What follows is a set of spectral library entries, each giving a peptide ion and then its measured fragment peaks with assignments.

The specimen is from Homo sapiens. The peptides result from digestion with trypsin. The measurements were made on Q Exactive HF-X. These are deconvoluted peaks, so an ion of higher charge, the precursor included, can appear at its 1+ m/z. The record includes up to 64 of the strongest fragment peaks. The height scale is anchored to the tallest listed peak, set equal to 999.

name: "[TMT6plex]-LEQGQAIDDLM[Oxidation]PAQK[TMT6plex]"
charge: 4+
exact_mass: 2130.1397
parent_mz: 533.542
data:
  - [101.071, 192, "Q immonium"]
  - [102.055, 47, "E immonium"]
  - [110.072, 122]
  - [120.081, 65]
  - [136.076, 46]
  - [141.066, 38]
  - [141.103, 109, "int(PA-CO)"]
  - [155.082, 30]
  - [157.134, 129, "int(AI-CO)"]
  - [169.061, 59]
  - [169.098, 65, "int(PA)"]
  - [172.097, 46]
  - [173.150, 33]
  - [175.120, 49]
  - [180.102, 61]
  - [185.129, 46, "int(AI)"]
  - [186.088, 154, "int(QG)"]
  - [187.108, 25]
  - [201.124, 43, "int(ID-CO)"]
  - [229.119, 60, "int(ID)"]
  - [230.171, 547, "cleaved tag"]
  - [231.062, 67, "int(DD)"]
  - [240.099, 26]
  - [261.128, 44, "int(LM[Oxidation])"]
  - [297.121, 45]
  - [297.157, 37, "int(PAQ)"]
  - [298.141, 59]
  - [300.157, 33, "int(AID)"]
  - [315.260, 115, "a(1)"]
  - [316.151, 56]
  - [326.136, 43]
  - [343.255, 340, "b(1)"]
  - [344.146, 356, "int(IDD)"]
  - [376.277, 488, "y(1)"]
  - [415.184, 73, "int(AIDD)"]
  - [433.299, 25]
  - [444.303, 90, "a(2)"]
  - [454.288, 104, "b(2)-H2O"]
  - [472.298, 662, "b(2)"]
  - [486.327, 37, "y(2)-H2O"]
  - [487.309, 186, "y(2)-NH3"]
  - [489.325, 216]
  - [491.182, 75, "int(DDLM[Oxidation])"]
  - [504.336, 605, "y(2)"]
  - [572.362, 92, "a(3)"]
  - [575.373, 227, "y(3)"]
  - [600.357, 333, "b(3)"]
  - [622.342, 91]
  - [638.371, 50]
  - [640.351, 27, "b(4)-NH3"]
  - [657.379, 410, "b(4)"]
  - [672.427, 999, "y(4)"]
  - [674.405, 151]
  - [755.463, 96, "y(5)-CH4SO"]
  - [757.443, 86, "a(5)"]
  - [768.411, 26, "b(5)-NH3"]
  - [785.438, 391, "b(5)"]
  - [828.481, 46, "a(6)"]
  - [839.449, 60, "b(6)-NH3"]
  - [856.475, 339, "b(6)"]
  - [1098.601, 65, "y(8)-CH4SO"]
  - [1199.615, 92, "b(9)"]
  - [1283.729, 29]
  - [2401.418, 113]
Est. probability: 0.99

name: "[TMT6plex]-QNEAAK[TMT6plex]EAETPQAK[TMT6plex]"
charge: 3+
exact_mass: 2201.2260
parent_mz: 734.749
data:
  - [110.072, 68]
  - [155.126, 28]
  - [173.150, 40]
  - [175.119, 27]
  - [175.157, 18]
  - [176.160, 28]
  - [186.153, 25]
  - [188.160, 22]
  - [214.291, 17]
  - [226.119, 18]
  - [230.171, 384, "cleaved tag"]
  - [276.167, 40]
  - [330.235, 41, "a(1)"]
  - [358.230, 72, "b(1)"]
  - [376.277, 95, "y(1)"]
  - [447.314, 84, "y(2)"]
  - [472.272, 23, "b(2)"]
  - [515.300, 21]
  - [517.307, 19]
  - [554.387, 19]
  - [573.321, 21, "a(3)"]
  - [575.372, 30, "y(3)"]
  - [601.315, 58, "b(3)"]
  - [672.358, 38, "b(4)"]
  - [672.426, 277, "y(4)"]
  - [728.748, 31, "prec-H2O+++"]
  - [743.390, 39, "b(5)"]
  - [773.474, 77, "y(5)"]
  - [902.516, 27, "y(6)"]
  - [973.555, 55, "y(7)"]
  - [1072.562, 36]
  - [1072.654, 25, "a(6)"]
  - [1100.648, 58, "b(6)"]
  - [1102.597, 29, "y(8)"]
  - [1133.697, 88]
  - [1201.697, 41, "a(7)"]
  - [1204.732, 22]
  - [1229.692, 127, "b(7)"]
  - [1272.642, 20]
  - [1272.739, 25]
  - [1274.656, 17]
  - [1299.725, 60]
  - [1301.793, 83]
  - [1401.778, 66, "a(9)"]
  - [1429.773, 225, "b(9)"]
  - [1459.854, 26, "y(9)"]
  - [1502.827, 50, "a(10)"]
  - [1512.805, 36, "b(10)-H2O"]
  - [1530.816, 131, "b(10)"]
  - [1578.038, 26]
  - [1601.933, 40, "y(11)"]
  - [1727.938, 21, "a(12)"]
  - [1755.931, 48, "b(12)"]
  - [1826.976, 28, "b(13)"]
  - [1845.015, 59, "y(13)"]
  - [1887.989, 29]
  - [1973.074, 47]
  - [2027.088, 73]
  - [2030.097, 62]
  - [2045.109, 555]
  - [2158.213, 50]
  - [2184.209, 90]
  - [2202.237, 999, "prec"]
  - [2232.339, 17]
Est. probability: 0.99

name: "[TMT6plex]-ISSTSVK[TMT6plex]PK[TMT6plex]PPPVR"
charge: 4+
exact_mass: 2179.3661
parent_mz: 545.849
data:
  - [110.072, 46]
  - [112.087, 26, "R-NH3 immonium"]
  - [120.081, 35]
  - [136.076, 28]
  - [158.093, 56, "y(1)-NH3"]
  - [158.130, 25]
  - [175.119, 344, "y(1)"]
  - [193.098, 252]
  - [230.171, 457, "cleaved tag"]
  - [241.094, 26]
  - [259.104, 51]
  - [271.177, 26]
  - [295.145, 33]
  - [315.260, 43, "a(1)"]
  - [340.166, 133]
  - [343.255, 50, "b(1)"]
  - [345.225, 60]
  - [376.277, 85]
  - [386.261, 70]
  - [430.287, 27, "b(2)"]
  - [447.314, 38]
  - [451.268, 40, "y(4)-NH3"]
  - [455.321, 50]
  - [468.294, 31, "y(4)"]
  - [529.274, 45]
  - [548.320, 42, "y(5)-NH3"]
  - [561.357, 67]
  - [565.347, 152, "y(5)"]
  - [581.297, 30]
  - [618.367, 25, "b(4)"]
  - [668.329, 37]
  - [687.390, 26, "b(5)-H2O"]
  - [705.401, 46, "b(5)"]
  - [724.421, 104]
  - [748.385, 33]
  - [812.578, 33, "int(K[TMT6plex]PK[TMT6plex])"]
  - [935.476, 26]
  - [1006.610, 28]
  - [1019.658, 229, "y(7)"]
  - [1091.595, 984]
  - [1133.734, 44, "a(7)"]
  - [1161.726, 145, "b(7)"]
  - [1275.806, 35]
  - [1376.918, 32, "y(8)"]
  - [1415.877, 56]
  - [1431.921, 34]
  - [1458.914, 48]
  - [1461.923, 41]
  - [1588.044, 102, "a(9)"]
  - [1616.039, 310, "b(9)"]
  - [1669.101, 27]
  - [1682.010, 83]
  - [1714.092, 25]
  - [1782.149, 55]
  - [1796.099, 27]
  - [1838.130, 186, "y(13)"]
  - [1866.128, 176]
  - [1871.145, 127]
  - [1879.203, 34]
  - [1951.214, 77]
  - [1978.263, 38, "a(13)"]
  - [2006.250, 104, "b(13)"]
  - [2024.257, 805]
  - [2181.381, 999]
Est. probability: 0.99

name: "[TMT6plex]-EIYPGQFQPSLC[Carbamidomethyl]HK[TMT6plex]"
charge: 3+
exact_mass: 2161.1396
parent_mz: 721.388
data:
  - [101.071, 221, "Q immonium"]
  - [110.072, 188, "H immonium"]
  - [115.087, 33]
  - [120.081, 573, "F immonium"]
  - [133.043, 91, "C(cam) immonium"]
  - [136.076, 156, "Y immonium"]
  - [143.082, 39]
  - [155.082, 81, "int(PG)"]
  - [157.098, 42, "int(PS-CO)"]
  - [165.103, 73]
  - [167.082, 62, "int(PS-H2O)"]
  - [172.109, 185]
  - [173.150, 35]
  - [175.119, 86]
  - [185.093, 71, "int(PS)"]
  - [188.160, 33]
  - [214.119, 33]
  - [230.171, 643, "cleaved tag"]
  - [231.114, 33]
  - [248.182, 51]
  - [255.146, 34]
  - [276.135, 67, "int(QF)"]
  - [280.165, 43]
  - [283.142, 296, "int(PGQ)"]
  - [298.098, 32, "int(C[Carbamidomethyl]H)"]
  - [331.219, 65, "a(1)"]
  - [343.255, 47]
  - [359.214, 299, "b(1)"]
  - [367.228, 41]
  - [376.277, 529, "y(1)"]
  - [385.187, 48]
  - [430.211, 65, "int(PGQF)"]
  - [444.303, 87, "a(2)"]
  - [447.314, 60]
  - [456.340, 111]
  - [472.298, 477, "b(2)"]
  - [513.336, 456, "y(2)"]
  - [565.404, 44]
  - [593.399, 322]
  - [607.370, 97, "a(3)"]
  - [635.362, 999, "b(3)"]
  - [641.420, 33]
  - [673.367, 351, "y(3)"]
  - [692.467, 131]
  - [732.416, 44, "b(4)"]
  - [769.377, 40]
  - [786.452, 120, "y(4)"]
  - [789.437, 246, "b(5)"]
  - [806.465, 111]
  - [839.537, 71]
  - [862.386, 122]
  - [870.426, 49]
  - [873.484, 161, "y(5)"]
  - [889.501, 102, "a(6)"]
  - [910.573, 57]
  - [917.496, 362, "b(6)"]
  - [952.526, 44, "y(6)-H2O"]
  - [970.537, 512, "y(6)"]
  - [1036.570, 40, "a(7)"]
  - [1064.564, 109, "b(7)"]
  - [1081.574, 119, "y(7)-NH3"]
  - [1192.624, 40, "b(8)"]
  - [1378.793, 33]
  - [1442.762, 96]
Est. probability: 0.99

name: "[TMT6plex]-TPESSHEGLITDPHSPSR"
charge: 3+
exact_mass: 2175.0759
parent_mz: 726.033
data:
  - [101.071, 18]
  - [102.055, 18, "E immonium"]
  - [110.072, 465, "H immonium"]
  - [112.087, 15, "R-NH3 immonium"]
  - [115.087, 15]
  - [136.076, 16]
  - [138.055, 23]
  - [145.050, 13]
  - [163.061, 13]
  - [166.061, 17]
  - [173.150, 22]
  - [175.119, 92, "y(1)"]
  - [200.642, 14]
  - [204.087, 21]
  - [207.125, 15, "int(PH-CO)"]
  - [225.099, 20, "int(SH)"]
  - [230.171, 168, "cleaved tag"]
  - [235.120, 112, "int(PH)"]
  - [267.109, 24, "int(HE)"]
  - [303.224, 28, "a(1)"]
  - [322.152, 35, "int(PHS)"]
  - [331.219, 117, "b(1)"]
  - [342.178, 22, "y(3)-NH3"]
  - [359.205, 79, "y(3)"]
  - [376.277, 35]
  - [411.720, 16]
  - [429.210, 30, "y(4)-NH3"]
  - [446.237, 70, "y(4)"]
  - [473.331, 28]
  - [485.248, 26]
  - [557.315, 58, "b(3)"]
  - [583.297, 40, "y(5)"]
  - [616.349, 15, "a(4)"]
  - [644.347, 95, "b(4)"]
  - [650.339, 19]
  - [657.417, 14]
  - [662.338, 19, "y(6)-H2O"]
  - [663.322, 44, "y(6)-NH3"]
  - [680.349, 999, "y(6)"]
  - [694.834, 67]
  - [703.385, 81, "a(5)"]
  - [713.368, 105, "b(5)-H2O"]
  - [731.380, 300, "b(5)"]
  - [740.373, 19]
  - [795.377, 23, "y(7)"]
  - [840.443, 228, "a(6)"]
  - [850.428, 84, "b(6)-H2O"]
  - [868.439, 220, "b(6)"]
  - [896.426, 71, "y(8)"]
  - [970.489, 38]
  - [997.482, 325, "b(7)"]
  - [1009.509, 70, "y(9)"]
  - [1036.491, 67, "b(8)-H2O"]
  - [1054.504, 722, "b(8)"]
  - [1121.583, 27]
  - [1139.593, 182, "a(9)"]
  - [1149.576, 19, "b(9)-H2O"]
  - [1167.588, 153, "b(9)"]
  - [1179.615, 102, "y(11)"]
  - [1251.668, 37]
  - [1308.657, 40, "y(12)"]
  - [1496.745, 17, "b(12)"]
  - [1844.904, 14]
  - [2158.225, 15]
Est. probability: 0.99

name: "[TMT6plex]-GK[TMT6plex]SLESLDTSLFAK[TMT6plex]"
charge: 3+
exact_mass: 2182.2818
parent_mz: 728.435
data:
  - [101.071, 71]
  - [102.055, 93, "E immonium"]
  - [110.072, 557]
  - [120.081, 349, "F immonium"]
  - [136.076, 426]
  - [155.126, 42]
  - [156.124, 45]
  - [159.092, 78]
  - [173.129, 51, "int(SL-CO)"]
  - [173.150, 84]
  - [175.119, 159]
  - [176.160, 57]
  - [183.150, 74]
  - [185.093, 47]
  - [186.154, 58]
  - [188.160, 55]
  - [201.124, 57, "int(SL)"]
  - [230.171, 999, "cleaved tag"]
  - [235.120, 53]
  - [248.182, 271]
  - [288.204, 81]
  - [313.245, 47]
  - [329.240, 120]
  - [376.277, 475, "y(1)"]
  - [408.274, 47]
  - [442.324, 84]
  - [447.314, 295, "y(2)"]
  - [464.816, 72]
  - [472.328, 72]
  - [473.813, 42]
  - [489.361, 46]
  - [555.408, 51]
  - [594.383, 322, "y(3)"]
  - [624.430, 68]
  - [642.441, 101]
  - [706.438, 85]
  - [707.470, 82, "y(4)"]
  - [713.478, 51, "b(3)-H2O"]
  - [731.483, 49, "b(3)"]
  - [794.501, 83, "y(5)"]
  - [816.573, 93, "a(4)"]
  - [844.568, 69, "b(4)"]
  - [895.552, 43, "y(6)"]
  - [896.552, 55]
  - [973.611, 279, "b(5)"]
  - [1010.578, 58, "y(7)"]
  - [1032.649, 64, "a(6)"]
  - [1060.644, 262, "b(6)"]
  - [1131.627, 48]
  - [1145.733, 110, "a(7)"]
  - [1173.730, 79, "b(7)"]
  - [1237.789, 57]
  - [1288.755, 677, "b(8)"]
  - [1371.796, 56, "b(9)-H2O"]
  - [1389.804, 132, "b(9)"]
  - [1440.814, 48]
  - [1459.828, 192]
  - [1476.836, 177, "b(10)"]
  - [1492.779, 57]
  - [1571.913, 51, "b(11)-H2O"]
  - [1912.990, 70]
  - [2026.177, 101]
  - [2028.176, 165]
  - [2183.296, 204, "prec"]
Est. probability: 0.99